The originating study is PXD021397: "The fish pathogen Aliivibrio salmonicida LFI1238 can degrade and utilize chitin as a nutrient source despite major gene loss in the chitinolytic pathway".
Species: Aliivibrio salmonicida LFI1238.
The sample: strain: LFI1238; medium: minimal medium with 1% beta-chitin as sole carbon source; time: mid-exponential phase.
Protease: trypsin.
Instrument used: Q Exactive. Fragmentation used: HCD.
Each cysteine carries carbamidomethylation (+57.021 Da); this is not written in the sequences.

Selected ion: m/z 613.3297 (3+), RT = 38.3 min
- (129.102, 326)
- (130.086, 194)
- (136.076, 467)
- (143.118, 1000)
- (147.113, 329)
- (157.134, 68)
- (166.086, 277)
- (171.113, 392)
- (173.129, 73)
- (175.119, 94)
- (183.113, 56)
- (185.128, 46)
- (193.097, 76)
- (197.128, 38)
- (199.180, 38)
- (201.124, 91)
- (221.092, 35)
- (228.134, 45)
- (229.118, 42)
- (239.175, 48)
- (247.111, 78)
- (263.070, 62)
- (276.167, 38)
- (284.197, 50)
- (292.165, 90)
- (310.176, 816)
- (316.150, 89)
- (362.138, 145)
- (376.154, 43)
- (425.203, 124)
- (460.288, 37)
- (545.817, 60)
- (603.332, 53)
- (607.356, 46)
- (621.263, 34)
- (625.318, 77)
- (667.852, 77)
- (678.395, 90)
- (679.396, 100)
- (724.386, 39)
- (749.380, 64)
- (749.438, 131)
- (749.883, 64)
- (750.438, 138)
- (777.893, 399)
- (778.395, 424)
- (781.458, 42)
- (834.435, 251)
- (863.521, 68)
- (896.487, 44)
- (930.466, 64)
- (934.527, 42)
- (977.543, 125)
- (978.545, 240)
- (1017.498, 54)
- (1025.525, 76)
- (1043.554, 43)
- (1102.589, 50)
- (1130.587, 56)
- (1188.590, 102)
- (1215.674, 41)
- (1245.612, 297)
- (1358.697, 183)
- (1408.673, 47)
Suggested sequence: GILGYEDRPLVSIDYK [firm, 99%]
PTMs: none
Monoisotopic mass: 1836.9622 Da
Precursor error: +2.8 ppm
Bond coverage: 12 of 15
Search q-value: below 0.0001
Measured neutral mass: 1836.967 Da
Residues the ladder does not order: G1-I2, P9-L10, S12-I13
Assignments: y1-H2O 129.10, y1-NH3 130.09, immonium Y 136.08, a2 143.12, y1 147.11, b2 171.11, internal SI-CO 173.13, internal SI-H2O 183.11, internal GY-CO 193.10, internal SI 201.12, internal GY 221.09, internal ID 229.12, b3 284.20, y2-H2O 292.17, y2 310.18, internal SID 316.15, y3 425.20, y9²⁺ 545.82, y10²⁺ 603.33, y5 625.32, y11²⁺ 667.85, y6 724.39, y12²⁺ 749.38, y12²⁺ M+1 749.88, y13²⁺ 777.89, y13²⁺ M+1 778.40, y14²⁺ 834.44, y8 934.53